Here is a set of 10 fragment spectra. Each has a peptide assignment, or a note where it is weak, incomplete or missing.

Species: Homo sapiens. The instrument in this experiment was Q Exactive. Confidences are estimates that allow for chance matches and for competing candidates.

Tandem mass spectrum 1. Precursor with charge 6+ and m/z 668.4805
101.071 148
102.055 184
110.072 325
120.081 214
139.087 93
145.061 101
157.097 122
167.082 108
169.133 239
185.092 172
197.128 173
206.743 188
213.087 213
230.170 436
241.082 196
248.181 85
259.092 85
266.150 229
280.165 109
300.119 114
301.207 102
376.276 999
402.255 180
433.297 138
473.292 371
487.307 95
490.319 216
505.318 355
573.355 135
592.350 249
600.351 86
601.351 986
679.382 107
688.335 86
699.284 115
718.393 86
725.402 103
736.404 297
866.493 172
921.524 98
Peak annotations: none
Candidate sequences: none found
Neutral mass: 4004.839 Da

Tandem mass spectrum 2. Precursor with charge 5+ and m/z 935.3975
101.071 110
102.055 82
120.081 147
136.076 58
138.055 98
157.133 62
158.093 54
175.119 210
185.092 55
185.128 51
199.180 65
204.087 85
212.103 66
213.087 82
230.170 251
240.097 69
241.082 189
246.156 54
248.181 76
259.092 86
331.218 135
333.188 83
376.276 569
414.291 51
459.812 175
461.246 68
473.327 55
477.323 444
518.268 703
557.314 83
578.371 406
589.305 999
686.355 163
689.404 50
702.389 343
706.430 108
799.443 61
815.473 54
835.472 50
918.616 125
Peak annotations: none
Candidate sequences: not identified
Neutral mass: 4671.951 Da

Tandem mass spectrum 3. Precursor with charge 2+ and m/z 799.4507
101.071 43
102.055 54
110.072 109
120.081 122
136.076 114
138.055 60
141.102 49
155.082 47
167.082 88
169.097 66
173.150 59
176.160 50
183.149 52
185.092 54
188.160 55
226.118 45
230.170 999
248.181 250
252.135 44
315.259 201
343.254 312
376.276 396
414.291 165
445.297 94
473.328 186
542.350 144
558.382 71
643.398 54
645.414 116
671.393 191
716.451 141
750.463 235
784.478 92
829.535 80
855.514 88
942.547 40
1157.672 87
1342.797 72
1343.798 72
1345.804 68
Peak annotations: 101.071 immonium Q | 102.055 immonium E | 230.170 cleaved tag | 315.259 a1 | 343.254 b1 | 376.276 y1 | 414.291 b2 | 445.297 y2-H2O | 542.350 b3 | 558.382 y3-H2O | 643.398 a4 | 645.414 y4-H3PO4 | 671.393 b4 | 716.451 y5-H3PO4 | 750.463 precursor-H3PO4 2+ | 784.478 b5 | 829.535 y6-H3PO4 | 855.514 b6 | 1157.672 y9-H3PO4
Candidate sequences:
#1 (+229.16)-IAQEIAS(+79.97)LSK(+229.16) (90%)
Modifications: a TMT 6/10/11-plex tag on the N-terminus, phosphorylation on S7 and a TMT 6/10/11-plex tag on K10
Neutral mass: 1596.887 Da

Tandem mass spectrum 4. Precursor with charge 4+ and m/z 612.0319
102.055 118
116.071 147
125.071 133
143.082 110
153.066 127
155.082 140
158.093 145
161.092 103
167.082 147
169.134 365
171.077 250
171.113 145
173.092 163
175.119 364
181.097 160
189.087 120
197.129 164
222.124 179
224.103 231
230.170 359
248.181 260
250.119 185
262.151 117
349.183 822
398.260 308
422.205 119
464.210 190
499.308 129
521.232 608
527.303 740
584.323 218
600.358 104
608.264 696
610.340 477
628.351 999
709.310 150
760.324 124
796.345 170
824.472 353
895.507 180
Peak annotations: none
Candidate sequences: none found
Neutral mass: 2444.098 Da

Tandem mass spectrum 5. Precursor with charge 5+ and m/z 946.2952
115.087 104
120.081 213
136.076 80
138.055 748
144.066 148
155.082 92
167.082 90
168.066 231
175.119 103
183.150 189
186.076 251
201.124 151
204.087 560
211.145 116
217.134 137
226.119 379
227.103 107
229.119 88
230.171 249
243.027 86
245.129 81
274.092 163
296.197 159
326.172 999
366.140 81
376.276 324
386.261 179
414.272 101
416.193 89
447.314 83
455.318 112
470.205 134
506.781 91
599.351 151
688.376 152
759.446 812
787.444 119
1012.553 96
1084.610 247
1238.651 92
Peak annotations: none
Candidate sequences: no confident match
Neutral mass: 4726.440 Da

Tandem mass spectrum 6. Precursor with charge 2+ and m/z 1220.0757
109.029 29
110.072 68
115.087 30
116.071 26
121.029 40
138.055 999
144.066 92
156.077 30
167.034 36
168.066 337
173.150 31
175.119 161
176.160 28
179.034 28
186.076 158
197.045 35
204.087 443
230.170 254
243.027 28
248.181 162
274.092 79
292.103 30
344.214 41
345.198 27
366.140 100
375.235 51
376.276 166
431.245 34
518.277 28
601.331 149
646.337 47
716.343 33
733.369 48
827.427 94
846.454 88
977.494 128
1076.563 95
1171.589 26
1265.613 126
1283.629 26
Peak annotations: 175.119 y1 | 230.170 cleaved tag | 344.214 b1 | 375.235 y3 | 431.245 b2 | 518.277 b3 | 601.331 y5 | 646.337 b4 | 716.343 b5-NH3 | 733.369 b5 | 827.427 y7 | 846.454 b6 | 977.494 b7 | 1076.563 b8 | 1265.613 y12-H3PO4
Candidate sequences:
#1 (+229.16)-NSSQSLMVPQSGS(+79.97)PEPESIR (80%)
#2 (+229.16)-NSSQSLMVPQS(+79.97)GSPEPESIR (15%)
These differ only in where the modification sits.
Neutral mass: 2438.137 Da

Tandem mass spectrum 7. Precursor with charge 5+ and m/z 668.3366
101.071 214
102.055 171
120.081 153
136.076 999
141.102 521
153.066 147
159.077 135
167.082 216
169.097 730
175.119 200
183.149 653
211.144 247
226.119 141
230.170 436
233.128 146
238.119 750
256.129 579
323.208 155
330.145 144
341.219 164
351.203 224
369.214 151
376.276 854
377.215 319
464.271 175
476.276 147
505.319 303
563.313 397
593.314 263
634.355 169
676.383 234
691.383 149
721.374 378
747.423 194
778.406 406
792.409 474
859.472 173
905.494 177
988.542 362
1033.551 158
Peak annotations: none
Candidate sequences: no confident match
Neutral mass: 3336.647 Da

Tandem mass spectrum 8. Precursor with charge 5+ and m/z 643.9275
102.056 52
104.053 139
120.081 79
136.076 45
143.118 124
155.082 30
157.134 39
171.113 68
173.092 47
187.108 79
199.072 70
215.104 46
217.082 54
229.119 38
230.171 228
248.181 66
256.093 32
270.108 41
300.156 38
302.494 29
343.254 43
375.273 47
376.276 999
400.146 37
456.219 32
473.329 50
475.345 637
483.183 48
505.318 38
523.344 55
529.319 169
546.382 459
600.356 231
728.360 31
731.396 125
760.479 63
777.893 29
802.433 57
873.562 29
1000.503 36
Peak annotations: none
Candidate sequences: no confident match
Neutral mass: 3214.601 Da

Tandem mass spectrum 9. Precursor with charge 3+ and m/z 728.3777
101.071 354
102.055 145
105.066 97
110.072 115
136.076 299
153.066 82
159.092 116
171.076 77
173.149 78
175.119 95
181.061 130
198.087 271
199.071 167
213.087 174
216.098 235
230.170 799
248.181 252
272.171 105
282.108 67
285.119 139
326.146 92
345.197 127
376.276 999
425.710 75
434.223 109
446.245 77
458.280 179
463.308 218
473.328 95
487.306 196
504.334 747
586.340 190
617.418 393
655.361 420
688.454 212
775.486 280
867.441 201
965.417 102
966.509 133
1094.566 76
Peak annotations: 101.071 immonium Q | 198.087 internal-QS-H2O | 213.087 internal-PD | 216.098 internal-QS | 230.170 cleaved tag | 345.197 b1 | 376.276 y1 | 458.280 b2 | 487.306 y2-NH3 | 504.334 y2 | 586.340 b3 | 617.418 y3 | 655.361 b4-H3PO4 | 688.454 y4 | 775.486 y5 | 867.441 b6-H3PO4 | 965.417 b6 | 966.509 b7-H3PO4 | 1094.566 b8-H3PO4
Candidate sequences:
#1 (+229.16)-DLQS(+79.97)PDVQSQSALQK(+229.16) at M+1 (99%)
Modifications: a TMT 6/10/11-plex tag on the N-terminus, phosphorylation on S4 and a TMT 6/10/11-plex tag on K15
Neutral mass: 2182.111 Da (M+1 peak)

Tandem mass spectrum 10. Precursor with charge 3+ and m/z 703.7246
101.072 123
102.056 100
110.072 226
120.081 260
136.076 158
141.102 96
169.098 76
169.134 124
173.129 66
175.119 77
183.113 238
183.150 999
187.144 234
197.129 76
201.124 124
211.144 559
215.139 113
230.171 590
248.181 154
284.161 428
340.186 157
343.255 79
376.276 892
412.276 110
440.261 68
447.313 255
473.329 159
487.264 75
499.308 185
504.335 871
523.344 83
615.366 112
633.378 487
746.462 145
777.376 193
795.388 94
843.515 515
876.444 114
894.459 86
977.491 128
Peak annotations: 102.056 immonium E | 141.102 internal-AP-CO | 169.098 internal-AP | 173.129 internal-TV-CO | 183.113 internal-TV-H2O | 183.150 internal-PL-CO | 187.144 internal-TL-CO | 197.129 internal-TL-H2O | 201.124 internal-TV | 211.144 internal-PL | 215.139 internal-TL | 230.171 cleaved tag | 340.186 internal-PLE | 343.255 b1 | 376.276 y1 | 412.276 b2-H2O | 447.313 y2 | 499.308 b3-H3PO4 | 504.335 y3 | 615.366 y4-H2O | 633.378 y4 | 746.462 y5 | 777.376 b5-H2O | 795.388 b5 | 843.515 y6 | 876.444 b6-H2O | 894.459 b6 | 977.491 b7-H2O
Candidate sequences:
#1 (+229.16)-LSS(+79.97)PTVTLSAPLEGAK(+229.16) (65%)
#2 (+229.16)-LS(+79.97)SPTVTLSAPLEGAK(+229.16) (35%)
These differ only in where the modification sits.
Neutral mass: 2108.152 Da